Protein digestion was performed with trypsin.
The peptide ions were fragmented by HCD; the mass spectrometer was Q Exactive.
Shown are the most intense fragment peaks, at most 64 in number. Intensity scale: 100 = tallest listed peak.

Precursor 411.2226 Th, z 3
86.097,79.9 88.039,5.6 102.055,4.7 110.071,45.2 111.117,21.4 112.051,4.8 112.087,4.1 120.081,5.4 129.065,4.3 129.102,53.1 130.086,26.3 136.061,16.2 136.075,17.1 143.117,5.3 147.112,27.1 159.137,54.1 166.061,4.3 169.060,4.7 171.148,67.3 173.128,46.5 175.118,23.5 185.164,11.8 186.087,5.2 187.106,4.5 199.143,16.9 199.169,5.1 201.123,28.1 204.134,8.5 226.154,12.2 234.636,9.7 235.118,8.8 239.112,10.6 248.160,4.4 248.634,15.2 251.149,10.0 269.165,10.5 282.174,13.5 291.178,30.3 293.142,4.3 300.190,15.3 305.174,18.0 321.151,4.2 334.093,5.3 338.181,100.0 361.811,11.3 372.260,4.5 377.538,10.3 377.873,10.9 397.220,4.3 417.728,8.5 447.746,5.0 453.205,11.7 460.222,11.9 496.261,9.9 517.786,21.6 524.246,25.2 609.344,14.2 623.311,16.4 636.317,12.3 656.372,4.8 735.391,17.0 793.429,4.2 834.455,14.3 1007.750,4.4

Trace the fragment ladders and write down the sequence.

Precursor record: m/z 411.2226 | charge 3+ | neutral mass 1230.646 Da.

In the y series, reading runs from the C-terminus and begins at water plus a proton (19.018):
y1 175.118: +156.100 = R
y2 338.181: +163.063 = Y
y3 453.205: +115.024 = D
y4 524.246: +71.041 = A
y5 623.311: +99.065 = V
Final y -> MH+: 608.34 = an unassigned stretch

The b ladder begins at 1.007 (a proton) and is read from the N-terminus:
b2 239.112: +238.105 = a gap that could be H + T
b4 496.261: +257.149 = a gap that could be E + K, or R + T
b5 609.344: +113.083 = L/I

Sequence with mass gaps: <gap 238.105><gap 257.149>LVADYR. L stands for leucine or isoleucine, which have the same mass.

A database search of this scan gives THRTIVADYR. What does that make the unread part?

TH accounts for the 238.105 gap (calc. 238.107).
RT accounts for the 257.149 gap (calc. 257.149).
Total: 1230.647 Da calculated, 1230.646 Da from the precursor.

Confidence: 0.99
Labelled peaks:
immonium L/I	86.097
immonium D	88.039
immonium H	110.071
immonium R-NH3	112.087
immonium Y	136.075
y1	175.118
b2	239.112
b4++	248.634
b5++	305.174
y2-NH3	321.151
y2	338.181
y9+++	377.538
y9+++ isotope	377.873
b8++	447.746
y3	453.205
b4	496.261
y4	524.246
b5	609.344
y5	623.311